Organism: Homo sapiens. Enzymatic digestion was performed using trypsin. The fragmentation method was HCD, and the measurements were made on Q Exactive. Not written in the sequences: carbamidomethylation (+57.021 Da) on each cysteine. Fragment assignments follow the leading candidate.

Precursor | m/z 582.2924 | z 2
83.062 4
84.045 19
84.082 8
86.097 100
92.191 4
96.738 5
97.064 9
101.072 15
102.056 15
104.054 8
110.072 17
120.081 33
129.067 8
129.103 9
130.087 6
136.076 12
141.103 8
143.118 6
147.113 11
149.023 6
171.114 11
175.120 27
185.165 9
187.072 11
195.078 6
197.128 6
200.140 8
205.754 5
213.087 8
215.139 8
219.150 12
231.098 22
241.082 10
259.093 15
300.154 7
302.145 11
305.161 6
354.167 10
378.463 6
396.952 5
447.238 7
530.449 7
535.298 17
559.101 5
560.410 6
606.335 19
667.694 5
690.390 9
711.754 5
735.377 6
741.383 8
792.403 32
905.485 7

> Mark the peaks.
imm. L/I	86.097
imm. F	120.081
y8	792.403
y1	175.120
a2	231.098
y6	606.335
imm. E-18	84.045
y5	535.298
b2	259.093
a1	102.056
GE internal	187.072
LG internal	171.114
b2-18	241.082
b3-18	354.167
ELG internal	300.154
y4-17	447.238
y9	905.485
y2-17	305.161
y7	735.377
LG-28 internal	143.118

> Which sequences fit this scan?
EELGEAAAAFR
How sure: 99%
Not ruled out: none

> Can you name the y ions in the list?
y1, y5, y6, y7, y8 and y9.

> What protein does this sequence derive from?
U8 snoRNA-decapping enzyme (NUDT16, Q96DE0), residues 79 to 89.

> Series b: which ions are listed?
b2.

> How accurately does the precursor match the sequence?
The computed m/z is 582.2882; the error is therefore +7.2 ppm.